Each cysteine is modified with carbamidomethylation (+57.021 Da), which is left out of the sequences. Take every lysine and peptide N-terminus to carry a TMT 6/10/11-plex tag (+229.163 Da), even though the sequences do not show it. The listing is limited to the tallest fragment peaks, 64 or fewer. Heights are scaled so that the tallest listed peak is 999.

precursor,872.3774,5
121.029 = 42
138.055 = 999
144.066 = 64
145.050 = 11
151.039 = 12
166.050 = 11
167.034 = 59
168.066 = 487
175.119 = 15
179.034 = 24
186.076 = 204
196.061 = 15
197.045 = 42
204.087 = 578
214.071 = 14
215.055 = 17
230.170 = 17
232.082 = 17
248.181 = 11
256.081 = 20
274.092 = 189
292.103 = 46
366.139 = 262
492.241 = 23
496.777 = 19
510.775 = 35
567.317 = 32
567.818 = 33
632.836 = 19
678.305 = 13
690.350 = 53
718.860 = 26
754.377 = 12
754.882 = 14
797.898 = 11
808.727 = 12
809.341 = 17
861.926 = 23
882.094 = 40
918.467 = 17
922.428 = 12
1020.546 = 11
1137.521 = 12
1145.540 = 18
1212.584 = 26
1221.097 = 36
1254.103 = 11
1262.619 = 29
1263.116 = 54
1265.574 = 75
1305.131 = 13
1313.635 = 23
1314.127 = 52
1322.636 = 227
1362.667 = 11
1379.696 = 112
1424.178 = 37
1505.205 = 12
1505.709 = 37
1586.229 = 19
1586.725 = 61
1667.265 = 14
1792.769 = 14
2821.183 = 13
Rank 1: YRGTAGNALMDGASQLMGENR carrying about 1915 Da of N-glycan of unsettled composition, taking the precursor as the M+2 isotope peak
Confidence: 0.90
Observed mass: 4356.851 Da
Ion assignments:
138.06	ox HexNAc fragment
144.07	ox HexNAc fragment
168.07	ox HexNAc-2H2O
175.12	y1
186.08	ox HexNAc-H2O
204.09	ox HexNAc
230.17	tag ion
366.14	ox HexHexNAc
510.78	b8^2+
567.32	b9^2+
567.82	b9^2+ iso1
632.84	b10^2+
690.35	b11^2+
718.86	b12^2+
754.38	b13^2+
754.88	b13^2+ iso1
797.90	b14^2+
861.93	b15^2+
882.09	Y1^3+
918.47	b16^2+
1020.55	b8
1221.10	Y0^2+
1322.64	Y1^2+
1362.67	b11-17
1379.70	b11
1424.18	Y2^2+
1505.21	Y3^2+
1505.71	Y3^2+ iso1
1586.23	Y4^2+
1586.73	Y4^2+ iso1
1667.27	Y5^2+

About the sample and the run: Species of origin: Homo sapiens. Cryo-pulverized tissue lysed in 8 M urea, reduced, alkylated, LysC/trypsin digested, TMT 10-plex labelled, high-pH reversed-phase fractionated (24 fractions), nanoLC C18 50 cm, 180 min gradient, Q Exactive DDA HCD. Sample conditions: material: lung tissue; clinical group: never-smoker lung adenocarcinoma without EGFR or ALK alteration; extract: tryptic peptides, high-pH reversed-phase fraction, global proteome; fraction: 10. Proteins were proteolysed with trypsin. Instrument: Q Exactive (fragmentation by HCD).